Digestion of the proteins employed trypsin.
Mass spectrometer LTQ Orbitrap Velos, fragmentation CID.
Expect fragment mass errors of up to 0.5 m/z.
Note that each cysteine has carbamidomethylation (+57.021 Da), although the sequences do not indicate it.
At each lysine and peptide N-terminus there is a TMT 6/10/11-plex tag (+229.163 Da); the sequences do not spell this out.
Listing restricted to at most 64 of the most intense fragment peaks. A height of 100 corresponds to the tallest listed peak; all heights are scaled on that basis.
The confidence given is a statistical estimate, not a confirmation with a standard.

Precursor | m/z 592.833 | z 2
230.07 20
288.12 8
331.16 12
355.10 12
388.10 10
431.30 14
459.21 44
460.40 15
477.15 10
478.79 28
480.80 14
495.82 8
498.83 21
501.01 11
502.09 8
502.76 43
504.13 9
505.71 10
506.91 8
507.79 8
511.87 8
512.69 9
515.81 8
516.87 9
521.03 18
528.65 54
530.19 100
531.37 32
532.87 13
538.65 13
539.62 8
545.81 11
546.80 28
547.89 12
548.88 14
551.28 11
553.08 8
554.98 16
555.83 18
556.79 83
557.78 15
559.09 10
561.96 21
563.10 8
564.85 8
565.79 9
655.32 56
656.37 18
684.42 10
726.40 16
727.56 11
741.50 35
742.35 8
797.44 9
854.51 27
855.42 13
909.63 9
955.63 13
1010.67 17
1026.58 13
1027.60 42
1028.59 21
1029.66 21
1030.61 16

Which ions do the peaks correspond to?
655.32 (y7); 726.40 (y8); 797.44 (y9); 854.51 (y10); 331.16 (b1); 388.10 (b2); 459.21 (b3); 530.19 (b4); 684.42 (b6); 741.50 (b7); 909.63 (b9); 1010.67 (b10); 431.30 (a3); 460.40 (b3 iso1); 531.37 (b4 iso1); 656.37 (y7 iso1); 742.35 (b7 iso1); 855.42 (y10 iso1)

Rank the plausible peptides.
TGAAPGGPATR, 99%

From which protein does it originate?
Uncharacterized protein (PCAL00307_LOCUS15458, A0A7S4A0K0), residues 250 to 260 (other genes whose proteins hold it: 2).

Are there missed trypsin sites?
Missed sites: 0.